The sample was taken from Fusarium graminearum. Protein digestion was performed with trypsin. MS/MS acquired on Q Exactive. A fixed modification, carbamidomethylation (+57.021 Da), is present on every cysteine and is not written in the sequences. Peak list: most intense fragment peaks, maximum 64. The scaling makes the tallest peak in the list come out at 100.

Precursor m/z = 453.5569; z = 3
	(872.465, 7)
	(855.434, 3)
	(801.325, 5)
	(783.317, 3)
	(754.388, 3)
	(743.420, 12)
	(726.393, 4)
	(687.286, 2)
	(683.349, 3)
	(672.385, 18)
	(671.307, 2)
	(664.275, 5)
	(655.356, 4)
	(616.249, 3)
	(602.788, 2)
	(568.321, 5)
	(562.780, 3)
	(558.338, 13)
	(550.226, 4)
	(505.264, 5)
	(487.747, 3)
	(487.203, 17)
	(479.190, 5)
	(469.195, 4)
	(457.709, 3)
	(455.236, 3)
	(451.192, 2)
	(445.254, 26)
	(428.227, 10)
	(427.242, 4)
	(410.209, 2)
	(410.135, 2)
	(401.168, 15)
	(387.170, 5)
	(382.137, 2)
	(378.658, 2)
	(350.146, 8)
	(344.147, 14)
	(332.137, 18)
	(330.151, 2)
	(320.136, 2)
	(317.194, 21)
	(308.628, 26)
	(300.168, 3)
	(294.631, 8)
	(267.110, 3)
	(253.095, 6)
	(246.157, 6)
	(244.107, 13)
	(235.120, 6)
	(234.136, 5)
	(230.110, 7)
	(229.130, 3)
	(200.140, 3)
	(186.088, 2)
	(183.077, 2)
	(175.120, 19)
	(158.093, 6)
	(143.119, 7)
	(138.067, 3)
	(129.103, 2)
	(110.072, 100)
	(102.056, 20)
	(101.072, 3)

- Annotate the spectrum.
  101.07 imm(Q) | 102.06 imm(E) | 110.07 imm(H) | 158.09 y(1)-NH3 | 175.12 y(1) | 186.09 internal AN | 229.13 y(2)-NH3 | 235.12 b(2) | 244.11 b(4)(2+) | 246.16 y(2) | 253.10 internal DH | 267.11 internal HE | 300.17 y(3)-NH3 | 308.63 b(5)(2+) | 317.19 y(3) | 332.14 b(3)-H2O | 344.15 b(6)(2+) | 350.15 b(3) | 382.14 internal DHE | 401.17 b(7)(2+) | 427.24 y(4)-H2O | 428.23 y(4)-NH3 | 445.25 y(4) | 457.71 b(8)(2+) | 469.20 b(4)-H2O | 479.19 internal PDHE | 487.20 b(4) | 505.26 y(9)(2+) | 550.23 internal PDHEA | 558.34 y(5) | 562.78 y(10)(2+) | 602.79 y(11)-NH3(2+) | 616.25 b(5) | 655.36 y(6)-NH3 | 664.28 internal PDHEAN | 672.39 y(6) | 687.29 b(6) | 726.39 y(7)-NH3 | 743.42 y(7) | 783.32 b(7)-H2O | 801.33 b(7) | 855.43 y(8)-NH3 | 872.47 y(8)

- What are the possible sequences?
  1) HPDHEANLQAAR, probability 0.99

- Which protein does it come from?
  Large ribosomal subunit protein uL3m (FUG_LOCUS289766, A0A4E9DEJ0, Gibberella zeae), residues 304 to 315 (shared; other genes: 1).